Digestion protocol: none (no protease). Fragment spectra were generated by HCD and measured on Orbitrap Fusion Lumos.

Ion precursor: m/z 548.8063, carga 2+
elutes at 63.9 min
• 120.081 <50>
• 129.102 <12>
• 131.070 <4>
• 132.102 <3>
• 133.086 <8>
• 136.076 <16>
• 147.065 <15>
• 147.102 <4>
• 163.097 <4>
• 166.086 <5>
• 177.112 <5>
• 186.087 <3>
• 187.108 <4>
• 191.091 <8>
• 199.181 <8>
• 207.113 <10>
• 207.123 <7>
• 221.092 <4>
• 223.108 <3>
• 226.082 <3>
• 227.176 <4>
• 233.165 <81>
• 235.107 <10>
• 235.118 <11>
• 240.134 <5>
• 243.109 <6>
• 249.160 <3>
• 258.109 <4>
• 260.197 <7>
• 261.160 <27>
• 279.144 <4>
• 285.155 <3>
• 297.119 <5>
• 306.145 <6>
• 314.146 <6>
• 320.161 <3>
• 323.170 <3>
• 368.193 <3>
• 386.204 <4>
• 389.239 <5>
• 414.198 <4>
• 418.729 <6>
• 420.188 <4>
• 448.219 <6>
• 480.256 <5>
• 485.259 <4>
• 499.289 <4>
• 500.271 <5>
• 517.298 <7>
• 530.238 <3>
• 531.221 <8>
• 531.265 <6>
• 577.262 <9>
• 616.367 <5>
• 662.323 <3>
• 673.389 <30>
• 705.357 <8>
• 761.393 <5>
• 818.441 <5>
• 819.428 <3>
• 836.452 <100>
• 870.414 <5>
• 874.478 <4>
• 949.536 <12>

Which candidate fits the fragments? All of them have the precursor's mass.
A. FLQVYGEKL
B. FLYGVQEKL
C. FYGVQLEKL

FLYGVQEKL, candidate B. b and y ions matched: 7 for A, 10 for B and 4 for C.

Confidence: confident
Labelled peaks:
  132.102 y1
  260.197 y2
  389.239 y3
  517.298 y4
  616.367 y5
  673.389 y6
  836.452 y7
  418.729 y7++
  949.536 y8
  261.160 b2
  499.289 y4-H2O
  500.271 y4-NH3
  818.441 y7-H2O
  819.428 y7-NH3
  233.165 a2
  221.092 int(YG)
  258.109 int(QE)
  285.155 int(GVQ)
  320.161 int(YGV)
  368.193 int(QEK-H2O)
  386.204 int(QEK)
  414.198 int(GVQE)
  448.219 int(YGVQ)
  120.081 imm. F
  136.076 imm. Y